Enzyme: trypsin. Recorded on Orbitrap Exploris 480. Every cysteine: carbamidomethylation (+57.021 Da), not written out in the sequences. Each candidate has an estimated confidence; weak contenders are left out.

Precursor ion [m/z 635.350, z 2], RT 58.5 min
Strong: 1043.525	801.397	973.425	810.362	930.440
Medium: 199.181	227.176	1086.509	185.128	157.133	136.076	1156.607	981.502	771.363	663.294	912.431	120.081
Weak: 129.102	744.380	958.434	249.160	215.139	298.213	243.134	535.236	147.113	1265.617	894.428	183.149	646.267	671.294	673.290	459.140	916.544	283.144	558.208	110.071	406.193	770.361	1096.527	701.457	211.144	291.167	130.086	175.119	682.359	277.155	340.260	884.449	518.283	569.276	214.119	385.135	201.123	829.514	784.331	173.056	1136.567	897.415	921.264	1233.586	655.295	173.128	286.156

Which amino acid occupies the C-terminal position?
Lysine, i.e. K.

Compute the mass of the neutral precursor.
The expression (m/z − 1.00728) × 2 evaluates to 1268.685 Da.

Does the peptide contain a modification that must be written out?
No, there is none to report.

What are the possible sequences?
1. ILLEGPEEELK (confidence 99%)

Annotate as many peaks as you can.
- y1, 147.113
- y4, 518.283
- y6, 744.380
- y7, 801.397
- y8, 930.440
- y9, 1043.525
- y10, 1156.607
- b2, 227.176
- b3, 340.260
- y1-18, 129.102
- y1-17, 130.086
- y8-18, 912.431
- a2, 199.181
Looks chimeric with: ALLYFQEDSGK [z=2] - b2 185.128, y3 291.167, b3 298.213, y4 406.193, y5 535.236, y6 663.294, y7 810.362, y8 973.425, y9 1086.509